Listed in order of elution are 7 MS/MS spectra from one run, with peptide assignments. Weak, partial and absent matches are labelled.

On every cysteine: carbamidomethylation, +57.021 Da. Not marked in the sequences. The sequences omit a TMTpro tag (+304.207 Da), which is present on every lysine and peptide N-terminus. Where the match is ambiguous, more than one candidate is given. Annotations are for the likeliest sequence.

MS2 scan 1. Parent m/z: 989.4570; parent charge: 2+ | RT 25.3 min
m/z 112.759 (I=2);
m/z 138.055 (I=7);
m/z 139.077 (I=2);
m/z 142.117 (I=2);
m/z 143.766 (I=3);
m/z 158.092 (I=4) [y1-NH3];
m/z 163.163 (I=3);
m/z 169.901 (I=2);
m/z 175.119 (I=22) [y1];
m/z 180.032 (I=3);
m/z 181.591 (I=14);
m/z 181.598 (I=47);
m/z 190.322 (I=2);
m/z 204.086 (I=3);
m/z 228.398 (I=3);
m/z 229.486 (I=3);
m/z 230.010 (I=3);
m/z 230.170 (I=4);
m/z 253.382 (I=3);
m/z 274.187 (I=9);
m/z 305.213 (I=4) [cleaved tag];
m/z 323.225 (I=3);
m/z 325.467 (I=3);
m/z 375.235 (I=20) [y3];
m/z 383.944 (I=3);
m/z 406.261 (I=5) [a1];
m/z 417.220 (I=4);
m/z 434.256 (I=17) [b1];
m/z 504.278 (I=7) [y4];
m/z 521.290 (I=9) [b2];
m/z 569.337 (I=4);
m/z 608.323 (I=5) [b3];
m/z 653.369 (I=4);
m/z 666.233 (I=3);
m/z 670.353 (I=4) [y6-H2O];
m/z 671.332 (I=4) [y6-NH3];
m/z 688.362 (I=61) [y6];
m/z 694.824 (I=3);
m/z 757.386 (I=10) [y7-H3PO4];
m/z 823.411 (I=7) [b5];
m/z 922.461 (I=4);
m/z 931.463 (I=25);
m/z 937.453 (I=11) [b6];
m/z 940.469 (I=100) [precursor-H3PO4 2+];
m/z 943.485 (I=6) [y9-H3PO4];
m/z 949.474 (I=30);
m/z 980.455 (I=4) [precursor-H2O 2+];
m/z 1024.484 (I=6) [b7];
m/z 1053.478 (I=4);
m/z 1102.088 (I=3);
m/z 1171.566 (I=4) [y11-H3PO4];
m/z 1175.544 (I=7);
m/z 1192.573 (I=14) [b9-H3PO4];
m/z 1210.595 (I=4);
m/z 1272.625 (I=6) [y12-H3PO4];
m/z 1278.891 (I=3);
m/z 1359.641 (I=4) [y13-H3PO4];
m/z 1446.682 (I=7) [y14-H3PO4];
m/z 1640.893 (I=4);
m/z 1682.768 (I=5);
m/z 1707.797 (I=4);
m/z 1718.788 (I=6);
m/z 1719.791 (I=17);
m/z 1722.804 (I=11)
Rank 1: ESSTNNSVS(+79.97)PSESLR, probability 99%
Modifications: phosphorylation on S9
Intensity explained: 56%
Species: Mus musculus
Precursor neutral mass: 1976.899 Da
Residues the ladder does not order: T4-N5, V8-S9, P10-S11, S13-L14

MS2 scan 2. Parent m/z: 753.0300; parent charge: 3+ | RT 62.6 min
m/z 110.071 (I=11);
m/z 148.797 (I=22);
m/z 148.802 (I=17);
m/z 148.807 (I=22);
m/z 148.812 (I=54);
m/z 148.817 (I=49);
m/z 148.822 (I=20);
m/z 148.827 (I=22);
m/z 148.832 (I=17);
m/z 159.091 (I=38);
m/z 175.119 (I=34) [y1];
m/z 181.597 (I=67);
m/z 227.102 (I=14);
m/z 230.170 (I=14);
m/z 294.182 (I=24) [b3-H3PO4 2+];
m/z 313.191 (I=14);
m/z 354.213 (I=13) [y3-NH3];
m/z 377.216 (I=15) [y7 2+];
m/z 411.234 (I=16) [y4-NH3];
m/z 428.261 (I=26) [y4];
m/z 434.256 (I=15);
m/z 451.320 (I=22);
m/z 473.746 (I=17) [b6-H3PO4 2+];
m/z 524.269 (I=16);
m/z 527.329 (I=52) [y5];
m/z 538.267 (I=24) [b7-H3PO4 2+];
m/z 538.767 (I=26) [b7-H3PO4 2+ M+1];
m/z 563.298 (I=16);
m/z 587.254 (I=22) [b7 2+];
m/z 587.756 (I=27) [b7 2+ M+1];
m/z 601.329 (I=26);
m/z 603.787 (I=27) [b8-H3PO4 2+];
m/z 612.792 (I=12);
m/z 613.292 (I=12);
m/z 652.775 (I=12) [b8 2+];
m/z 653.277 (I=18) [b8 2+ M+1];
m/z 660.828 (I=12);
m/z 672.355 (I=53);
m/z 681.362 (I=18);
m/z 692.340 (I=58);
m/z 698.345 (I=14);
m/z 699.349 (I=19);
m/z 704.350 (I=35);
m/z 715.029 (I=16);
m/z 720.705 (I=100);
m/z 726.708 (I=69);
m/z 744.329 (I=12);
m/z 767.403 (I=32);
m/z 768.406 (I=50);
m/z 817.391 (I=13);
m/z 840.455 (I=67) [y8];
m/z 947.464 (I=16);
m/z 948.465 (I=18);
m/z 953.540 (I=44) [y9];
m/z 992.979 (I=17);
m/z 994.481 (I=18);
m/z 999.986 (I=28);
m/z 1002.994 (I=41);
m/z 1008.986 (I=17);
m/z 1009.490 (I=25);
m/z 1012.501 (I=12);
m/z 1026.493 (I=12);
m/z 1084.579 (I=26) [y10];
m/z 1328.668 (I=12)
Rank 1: RGS(+79.97)MNNEMLSPEVGPVR, probability 99%
Modifications: phosphorylation on S3
Intensity explained: 29%
Species: Mus musculus
Precursor neutral mass: 2256.068 Da
Residues the ladder does not order: R1-E7, P11-E12, G14-V16

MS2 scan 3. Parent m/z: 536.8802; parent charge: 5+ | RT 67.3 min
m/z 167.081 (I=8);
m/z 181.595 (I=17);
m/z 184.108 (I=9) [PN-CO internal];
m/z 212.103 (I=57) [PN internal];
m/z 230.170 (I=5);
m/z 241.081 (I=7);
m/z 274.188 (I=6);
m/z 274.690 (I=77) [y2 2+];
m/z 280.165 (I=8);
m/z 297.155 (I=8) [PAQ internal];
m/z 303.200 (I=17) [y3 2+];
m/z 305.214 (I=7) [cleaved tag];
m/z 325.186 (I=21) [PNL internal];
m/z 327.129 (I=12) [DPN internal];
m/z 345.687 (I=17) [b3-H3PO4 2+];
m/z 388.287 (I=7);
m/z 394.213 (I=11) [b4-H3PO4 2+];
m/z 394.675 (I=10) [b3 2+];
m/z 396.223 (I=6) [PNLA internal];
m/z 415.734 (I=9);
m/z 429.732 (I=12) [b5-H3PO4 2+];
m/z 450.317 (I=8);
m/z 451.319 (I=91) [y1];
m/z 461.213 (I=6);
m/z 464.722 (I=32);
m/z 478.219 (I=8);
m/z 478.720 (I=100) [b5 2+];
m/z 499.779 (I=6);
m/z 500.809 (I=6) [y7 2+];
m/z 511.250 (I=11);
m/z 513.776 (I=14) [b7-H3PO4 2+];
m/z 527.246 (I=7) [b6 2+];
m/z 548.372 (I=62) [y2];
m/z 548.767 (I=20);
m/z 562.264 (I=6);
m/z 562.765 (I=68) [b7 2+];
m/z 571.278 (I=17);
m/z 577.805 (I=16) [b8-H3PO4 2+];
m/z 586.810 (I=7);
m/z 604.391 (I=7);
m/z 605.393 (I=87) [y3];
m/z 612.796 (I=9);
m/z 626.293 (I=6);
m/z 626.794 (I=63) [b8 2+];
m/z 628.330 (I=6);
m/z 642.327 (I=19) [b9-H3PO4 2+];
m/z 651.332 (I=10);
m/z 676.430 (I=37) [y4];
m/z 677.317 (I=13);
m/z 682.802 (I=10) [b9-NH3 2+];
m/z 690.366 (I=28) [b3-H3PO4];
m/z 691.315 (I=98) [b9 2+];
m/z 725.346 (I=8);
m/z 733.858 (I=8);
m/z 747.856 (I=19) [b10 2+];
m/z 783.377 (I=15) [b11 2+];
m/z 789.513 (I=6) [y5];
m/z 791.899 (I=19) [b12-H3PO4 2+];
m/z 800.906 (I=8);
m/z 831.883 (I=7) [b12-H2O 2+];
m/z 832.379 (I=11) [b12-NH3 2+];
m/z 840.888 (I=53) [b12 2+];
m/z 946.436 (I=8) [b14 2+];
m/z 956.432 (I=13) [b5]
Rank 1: RCS(+79.97)PAPAQELADPNLAGPK, probability 99%
Modifications: phosphorylation on S3
Intensity explained: 81%
Species: Mus musculus
Precursor neutral mass: 2679.365 Da
Residues the ladder does not order: R1-S3, P4-A5, P13-N14

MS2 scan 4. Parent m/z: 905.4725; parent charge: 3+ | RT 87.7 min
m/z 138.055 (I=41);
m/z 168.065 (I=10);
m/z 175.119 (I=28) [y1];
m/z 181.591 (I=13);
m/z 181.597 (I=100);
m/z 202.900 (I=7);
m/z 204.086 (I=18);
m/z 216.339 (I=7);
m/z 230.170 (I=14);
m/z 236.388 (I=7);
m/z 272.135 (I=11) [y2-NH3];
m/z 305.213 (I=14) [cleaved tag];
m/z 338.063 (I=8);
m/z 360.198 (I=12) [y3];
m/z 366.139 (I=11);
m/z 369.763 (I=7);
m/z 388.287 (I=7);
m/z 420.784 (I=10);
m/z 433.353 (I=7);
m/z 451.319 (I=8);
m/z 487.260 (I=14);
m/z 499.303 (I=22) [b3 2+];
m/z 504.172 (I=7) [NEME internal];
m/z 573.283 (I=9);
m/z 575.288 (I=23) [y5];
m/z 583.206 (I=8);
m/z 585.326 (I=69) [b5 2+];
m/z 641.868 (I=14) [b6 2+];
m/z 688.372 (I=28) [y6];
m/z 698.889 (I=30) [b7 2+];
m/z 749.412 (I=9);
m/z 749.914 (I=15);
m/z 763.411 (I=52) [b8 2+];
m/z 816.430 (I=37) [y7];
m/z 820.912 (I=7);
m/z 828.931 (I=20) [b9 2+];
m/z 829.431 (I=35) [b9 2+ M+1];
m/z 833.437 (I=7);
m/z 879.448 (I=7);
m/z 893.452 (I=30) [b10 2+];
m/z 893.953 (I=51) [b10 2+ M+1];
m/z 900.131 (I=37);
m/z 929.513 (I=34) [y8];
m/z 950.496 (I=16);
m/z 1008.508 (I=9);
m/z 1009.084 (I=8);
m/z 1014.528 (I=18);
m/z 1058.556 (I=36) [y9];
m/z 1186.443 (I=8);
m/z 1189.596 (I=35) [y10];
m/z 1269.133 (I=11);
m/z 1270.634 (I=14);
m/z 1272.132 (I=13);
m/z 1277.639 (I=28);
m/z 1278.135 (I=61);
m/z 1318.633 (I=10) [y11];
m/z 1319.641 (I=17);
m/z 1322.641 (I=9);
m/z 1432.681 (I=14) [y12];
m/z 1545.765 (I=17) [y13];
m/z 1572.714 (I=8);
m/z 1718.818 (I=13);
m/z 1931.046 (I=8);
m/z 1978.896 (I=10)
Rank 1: KMEGDLNEMEIQLSQANR, probability 99%
Modifications: only the fixed ones
Intensity explained: 50%
Precursor neutral mass: 2713.396 Da
Residues the ladder does not order: K1-E3, G4-D5, S14-Q15, A16-N17

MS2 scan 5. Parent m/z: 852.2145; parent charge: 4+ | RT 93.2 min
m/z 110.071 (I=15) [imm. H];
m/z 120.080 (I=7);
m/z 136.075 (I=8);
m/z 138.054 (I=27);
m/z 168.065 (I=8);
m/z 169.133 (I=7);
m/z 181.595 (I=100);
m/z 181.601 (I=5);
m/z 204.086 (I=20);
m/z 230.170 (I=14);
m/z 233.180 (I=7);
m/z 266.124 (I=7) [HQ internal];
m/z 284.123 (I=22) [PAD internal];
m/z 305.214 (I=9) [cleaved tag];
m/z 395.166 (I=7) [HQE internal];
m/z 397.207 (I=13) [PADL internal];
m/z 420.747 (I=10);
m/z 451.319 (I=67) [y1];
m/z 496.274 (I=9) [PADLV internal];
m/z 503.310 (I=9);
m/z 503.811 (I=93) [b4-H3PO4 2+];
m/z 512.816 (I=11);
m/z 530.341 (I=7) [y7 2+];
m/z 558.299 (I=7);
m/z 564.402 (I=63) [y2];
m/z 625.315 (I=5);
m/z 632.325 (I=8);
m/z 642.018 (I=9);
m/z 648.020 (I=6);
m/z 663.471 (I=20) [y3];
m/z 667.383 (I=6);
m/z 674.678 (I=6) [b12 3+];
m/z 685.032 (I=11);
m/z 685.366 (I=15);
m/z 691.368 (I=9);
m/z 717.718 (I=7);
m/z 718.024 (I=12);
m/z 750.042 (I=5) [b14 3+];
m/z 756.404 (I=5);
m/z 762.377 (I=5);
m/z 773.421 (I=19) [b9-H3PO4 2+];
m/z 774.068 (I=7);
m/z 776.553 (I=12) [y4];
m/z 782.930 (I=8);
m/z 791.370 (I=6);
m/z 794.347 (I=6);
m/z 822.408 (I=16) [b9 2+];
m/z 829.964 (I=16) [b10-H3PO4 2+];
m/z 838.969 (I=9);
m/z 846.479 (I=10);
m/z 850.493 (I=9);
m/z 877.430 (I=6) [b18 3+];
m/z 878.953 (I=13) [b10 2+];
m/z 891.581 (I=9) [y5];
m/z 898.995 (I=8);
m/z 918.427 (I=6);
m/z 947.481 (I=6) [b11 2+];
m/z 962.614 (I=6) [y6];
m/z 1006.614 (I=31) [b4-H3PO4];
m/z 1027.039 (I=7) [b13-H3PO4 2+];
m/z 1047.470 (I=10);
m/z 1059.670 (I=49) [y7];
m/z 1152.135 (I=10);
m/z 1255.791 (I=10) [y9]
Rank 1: GEKT(+79.97)PPDTELHQEPVPADLVLK, probability 80% / GEKTPPDT(+79.97)ELHQEPVPADLVLK, probability 20%
The peaks do not settle the modification site.
Species: Mus musculus
Precursor neutral mass: 3404.829 Da

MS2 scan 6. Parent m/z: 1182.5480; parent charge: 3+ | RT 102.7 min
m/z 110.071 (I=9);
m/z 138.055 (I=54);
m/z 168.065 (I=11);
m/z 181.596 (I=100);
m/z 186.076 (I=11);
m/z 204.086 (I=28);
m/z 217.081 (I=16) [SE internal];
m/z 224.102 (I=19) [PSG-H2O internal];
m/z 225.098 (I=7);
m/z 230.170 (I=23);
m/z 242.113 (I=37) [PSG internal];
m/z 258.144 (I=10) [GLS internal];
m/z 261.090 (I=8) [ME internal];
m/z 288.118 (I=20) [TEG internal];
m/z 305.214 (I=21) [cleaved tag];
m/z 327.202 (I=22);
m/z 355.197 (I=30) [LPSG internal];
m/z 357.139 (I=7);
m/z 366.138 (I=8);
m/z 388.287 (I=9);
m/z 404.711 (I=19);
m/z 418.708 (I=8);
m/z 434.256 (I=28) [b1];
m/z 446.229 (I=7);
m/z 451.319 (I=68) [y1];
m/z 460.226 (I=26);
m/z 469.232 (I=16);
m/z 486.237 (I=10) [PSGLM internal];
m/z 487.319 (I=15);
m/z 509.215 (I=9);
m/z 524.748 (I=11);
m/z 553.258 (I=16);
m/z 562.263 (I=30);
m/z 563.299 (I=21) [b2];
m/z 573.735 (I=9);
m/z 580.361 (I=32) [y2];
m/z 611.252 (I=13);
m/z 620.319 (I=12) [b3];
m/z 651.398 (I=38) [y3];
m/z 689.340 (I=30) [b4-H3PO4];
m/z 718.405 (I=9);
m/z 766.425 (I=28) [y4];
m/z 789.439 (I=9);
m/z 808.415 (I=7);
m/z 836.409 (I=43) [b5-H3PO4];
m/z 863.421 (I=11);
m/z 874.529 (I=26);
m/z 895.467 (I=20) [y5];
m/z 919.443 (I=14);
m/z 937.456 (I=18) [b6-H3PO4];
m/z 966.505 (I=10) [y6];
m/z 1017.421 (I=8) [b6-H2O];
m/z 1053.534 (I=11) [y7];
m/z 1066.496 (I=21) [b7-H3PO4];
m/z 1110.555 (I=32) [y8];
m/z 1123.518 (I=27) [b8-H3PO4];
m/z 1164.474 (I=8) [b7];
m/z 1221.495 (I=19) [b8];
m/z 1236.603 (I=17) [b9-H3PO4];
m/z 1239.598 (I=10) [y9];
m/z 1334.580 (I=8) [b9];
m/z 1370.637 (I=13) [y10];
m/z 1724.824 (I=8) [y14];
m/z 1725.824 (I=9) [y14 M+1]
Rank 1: EEGS(+79.97)FTEGLSEASLPSGLMEGSAEDAEK, probability 99%
Modifications: phosphorylation on S4
Intensity explained: 57%
Species: Mus musculus
Precursor neutral mass: 3544.622 Da
Residues the ladder does not order: S4-E7, S10-L14, P15-L18

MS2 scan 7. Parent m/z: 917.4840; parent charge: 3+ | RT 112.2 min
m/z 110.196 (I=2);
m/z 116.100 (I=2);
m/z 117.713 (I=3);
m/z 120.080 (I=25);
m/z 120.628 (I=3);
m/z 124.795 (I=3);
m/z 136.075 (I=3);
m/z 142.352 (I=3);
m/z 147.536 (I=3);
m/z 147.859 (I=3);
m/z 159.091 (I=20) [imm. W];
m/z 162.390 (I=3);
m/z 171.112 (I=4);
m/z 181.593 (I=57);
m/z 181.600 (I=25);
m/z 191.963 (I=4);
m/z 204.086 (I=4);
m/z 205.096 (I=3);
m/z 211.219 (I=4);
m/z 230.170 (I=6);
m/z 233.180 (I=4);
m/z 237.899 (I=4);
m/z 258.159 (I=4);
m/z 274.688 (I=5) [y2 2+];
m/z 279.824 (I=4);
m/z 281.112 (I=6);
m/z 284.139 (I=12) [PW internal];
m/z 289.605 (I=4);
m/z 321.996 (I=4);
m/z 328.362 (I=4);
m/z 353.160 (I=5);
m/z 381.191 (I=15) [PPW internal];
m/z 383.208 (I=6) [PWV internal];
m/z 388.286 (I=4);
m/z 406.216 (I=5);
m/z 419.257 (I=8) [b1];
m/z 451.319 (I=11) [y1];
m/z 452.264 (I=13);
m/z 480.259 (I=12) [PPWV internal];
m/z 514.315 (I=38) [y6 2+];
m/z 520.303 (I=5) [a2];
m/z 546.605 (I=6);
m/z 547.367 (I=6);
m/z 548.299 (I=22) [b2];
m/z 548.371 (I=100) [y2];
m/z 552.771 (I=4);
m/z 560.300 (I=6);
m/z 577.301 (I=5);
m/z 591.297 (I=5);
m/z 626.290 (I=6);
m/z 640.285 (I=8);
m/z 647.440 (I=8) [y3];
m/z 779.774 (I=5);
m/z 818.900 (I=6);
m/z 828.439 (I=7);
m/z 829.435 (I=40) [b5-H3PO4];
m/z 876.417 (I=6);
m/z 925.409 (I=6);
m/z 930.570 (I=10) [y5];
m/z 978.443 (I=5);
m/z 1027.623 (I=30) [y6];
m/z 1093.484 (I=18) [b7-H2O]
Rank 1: NEPTT(+79.97)PSWLAEIPPWVPK, probability 65% / NEPT(+79.97)TPSWLAEIPPWVPK, probability 25%
The peaks do not settle the modification site.
Species: Mus musculus
Precursor neutral mass: 2749.430 Da

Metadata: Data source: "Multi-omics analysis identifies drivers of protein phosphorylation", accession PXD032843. Organism: Mus musculus. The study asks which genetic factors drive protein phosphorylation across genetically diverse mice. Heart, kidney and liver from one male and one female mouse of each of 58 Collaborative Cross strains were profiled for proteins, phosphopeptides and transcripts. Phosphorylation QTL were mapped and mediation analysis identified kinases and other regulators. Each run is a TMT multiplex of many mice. Sample details: strain: Collaborative Cross strains (mixed in multiplex); material: heart; treatment: fasted 6 hours; extract: Fe-NTA phosphopeptide enrichment; multiplexed samples: male and female mice of 58 Collaborative Cross strains plus pooled reference. Proteins were proteolysed with trypsin. Fragmentation: HCD.